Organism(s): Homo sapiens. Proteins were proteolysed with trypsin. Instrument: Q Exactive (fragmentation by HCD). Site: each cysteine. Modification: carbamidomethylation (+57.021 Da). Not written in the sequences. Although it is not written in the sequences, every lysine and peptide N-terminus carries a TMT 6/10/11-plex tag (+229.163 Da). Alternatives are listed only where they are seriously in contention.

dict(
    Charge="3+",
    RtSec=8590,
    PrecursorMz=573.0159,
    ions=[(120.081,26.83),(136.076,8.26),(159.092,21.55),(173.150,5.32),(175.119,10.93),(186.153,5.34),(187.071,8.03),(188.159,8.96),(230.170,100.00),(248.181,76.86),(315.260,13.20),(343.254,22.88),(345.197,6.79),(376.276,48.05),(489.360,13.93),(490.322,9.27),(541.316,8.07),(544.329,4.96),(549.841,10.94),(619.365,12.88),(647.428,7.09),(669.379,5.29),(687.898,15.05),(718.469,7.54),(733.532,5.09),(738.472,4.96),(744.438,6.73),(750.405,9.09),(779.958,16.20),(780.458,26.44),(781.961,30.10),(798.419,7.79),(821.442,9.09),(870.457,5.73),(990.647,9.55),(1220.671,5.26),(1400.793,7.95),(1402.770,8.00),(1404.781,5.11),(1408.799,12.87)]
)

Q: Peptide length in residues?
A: Residue count: 8.

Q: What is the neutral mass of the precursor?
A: Evaluating 3 × (m/z − 1.00728) gives 1716.026 Da.

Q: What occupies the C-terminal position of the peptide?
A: That is lysine (K).

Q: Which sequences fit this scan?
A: LFEMAYKK
P(correct): 99%

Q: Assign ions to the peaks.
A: 120.081 -> Imm-F, 136.076 -> Imm-Y, 230.170 -> whole tag, 315.260 -> a1, 343.254 -> b1, 376.276 -> y1, 490.322 -> b2, 549.841 -> y5^2, 619.365 -> b3, 687.898 -> y7^2, 733.532 -> y2, 750.405 -> b4, 821.442 -> b5

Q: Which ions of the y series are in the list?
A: y1, y2, y5 and y7.

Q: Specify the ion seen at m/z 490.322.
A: The annotation at m/z 490.322 is b2, which stands for the first 2 residues (LF), charge 1+.